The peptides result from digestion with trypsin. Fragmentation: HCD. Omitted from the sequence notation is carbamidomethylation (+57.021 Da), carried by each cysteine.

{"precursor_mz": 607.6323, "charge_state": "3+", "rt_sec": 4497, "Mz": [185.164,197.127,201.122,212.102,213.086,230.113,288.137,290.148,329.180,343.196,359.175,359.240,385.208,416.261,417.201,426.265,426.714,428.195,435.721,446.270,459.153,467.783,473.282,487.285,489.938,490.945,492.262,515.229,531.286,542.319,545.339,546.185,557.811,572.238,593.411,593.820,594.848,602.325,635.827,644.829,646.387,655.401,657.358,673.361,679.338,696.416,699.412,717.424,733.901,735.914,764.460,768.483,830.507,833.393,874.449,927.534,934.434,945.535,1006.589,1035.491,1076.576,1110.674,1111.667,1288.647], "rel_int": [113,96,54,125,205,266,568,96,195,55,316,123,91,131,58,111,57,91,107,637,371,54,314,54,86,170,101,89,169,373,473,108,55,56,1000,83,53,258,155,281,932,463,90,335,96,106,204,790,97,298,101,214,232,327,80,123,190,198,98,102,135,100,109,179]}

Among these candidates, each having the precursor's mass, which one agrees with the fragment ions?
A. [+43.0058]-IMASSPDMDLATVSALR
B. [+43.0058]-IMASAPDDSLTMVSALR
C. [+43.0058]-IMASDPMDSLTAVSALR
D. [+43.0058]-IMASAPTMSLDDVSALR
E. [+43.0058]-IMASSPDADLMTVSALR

[+43.0058]-IMASSPDMDLATVSALR (A).

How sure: 0.99
Identified fragments: 646.387 y6; 717.424 y7; 446.270 y4; 288.137 b2; 545.339 y5; 459.153 int. PDMD; 359.175 b3; 644.829 y12^2; 830.507 y8; 213.086 int. PD; 699.412 y7-H2O; 945.535 y9; 1288.647 y12; 635.827 y12-H2O^2; 1076.576 y10; 359.240 y3; 679.338 y13-H2O^2; 428.195 b4-H2O; 515.229 b5-H2O; 572.238 int. PDMDL; 201.122 int. TV